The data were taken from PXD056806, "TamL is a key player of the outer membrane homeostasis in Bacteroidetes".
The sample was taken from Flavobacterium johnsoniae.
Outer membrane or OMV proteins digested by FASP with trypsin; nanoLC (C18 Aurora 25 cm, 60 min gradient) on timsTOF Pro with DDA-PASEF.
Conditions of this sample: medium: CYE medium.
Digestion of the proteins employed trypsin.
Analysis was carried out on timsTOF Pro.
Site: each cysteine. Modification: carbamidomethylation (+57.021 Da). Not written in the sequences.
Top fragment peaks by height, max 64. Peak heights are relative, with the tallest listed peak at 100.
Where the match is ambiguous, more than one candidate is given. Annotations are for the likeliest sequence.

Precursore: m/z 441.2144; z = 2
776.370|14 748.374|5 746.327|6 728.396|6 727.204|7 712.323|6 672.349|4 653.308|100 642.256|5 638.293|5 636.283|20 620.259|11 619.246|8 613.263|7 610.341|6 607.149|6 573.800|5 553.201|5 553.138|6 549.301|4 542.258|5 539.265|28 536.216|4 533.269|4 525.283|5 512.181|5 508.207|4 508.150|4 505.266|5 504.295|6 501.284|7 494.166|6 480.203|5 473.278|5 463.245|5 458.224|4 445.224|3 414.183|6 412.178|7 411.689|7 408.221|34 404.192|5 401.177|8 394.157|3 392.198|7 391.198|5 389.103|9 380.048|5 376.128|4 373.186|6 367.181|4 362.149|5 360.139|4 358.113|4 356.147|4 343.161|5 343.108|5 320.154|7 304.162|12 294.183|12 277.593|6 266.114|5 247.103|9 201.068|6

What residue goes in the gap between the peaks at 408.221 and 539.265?
For a gap of 131.044, the match is methionine (M), with residue mass 131.040.

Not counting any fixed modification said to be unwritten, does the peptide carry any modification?
The answer is no.

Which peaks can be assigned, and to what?
294.183,y2
408.221,y3
539.265,y4
653.308,y5
343.161,b3
391.198,y3-NH3
636.283,y5-NH3

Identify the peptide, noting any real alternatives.
DLNMNFK [fairly confident, 95%]

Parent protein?
TonB-dependent siderophore receptor (Fjoh_4221, A5FC34), residues 355 to 361.

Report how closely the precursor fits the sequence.
Calculated m/z: 441.2129; error: +3.4 ppm.

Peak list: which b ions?
b3.